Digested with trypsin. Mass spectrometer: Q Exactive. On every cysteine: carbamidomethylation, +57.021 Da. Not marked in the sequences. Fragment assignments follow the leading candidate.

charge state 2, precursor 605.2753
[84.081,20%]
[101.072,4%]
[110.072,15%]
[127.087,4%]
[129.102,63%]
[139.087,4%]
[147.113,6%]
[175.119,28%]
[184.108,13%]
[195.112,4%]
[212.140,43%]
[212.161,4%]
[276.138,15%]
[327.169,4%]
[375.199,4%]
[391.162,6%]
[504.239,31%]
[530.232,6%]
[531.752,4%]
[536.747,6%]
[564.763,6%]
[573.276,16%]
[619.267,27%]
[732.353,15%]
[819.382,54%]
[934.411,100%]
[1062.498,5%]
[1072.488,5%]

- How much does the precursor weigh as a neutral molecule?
  The expression (m/z − 1.00728) × 2 evaluates to 1208.536 Da.

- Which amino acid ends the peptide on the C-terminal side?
  Arginine (R)

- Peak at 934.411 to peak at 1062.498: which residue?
  For a gap of 128.087, the match is lysine (K), with residue mass 128.095.

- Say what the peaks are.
  175.119 [y1 +R]; 375.199 [y3 +AE]; 504.239 [y4 +E]; 619.267 [y5 +D]; 732.353 [y6 +L]; 819.382 [y7 +S]; 934.411 [y8 +D]; 1062.498 [y9 +K]; 531.752 [y9++]; 276.138 [b2 +M[+15.9949]K]; 391.162 [b3 +D]; 212.140 [b2-CH4SO]; 573.276 [b5-H2O]; 84.081 [imm. K-NH3]

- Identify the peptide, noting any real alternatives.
  M[+15.9949]KDSLDEAER (prob. 99%)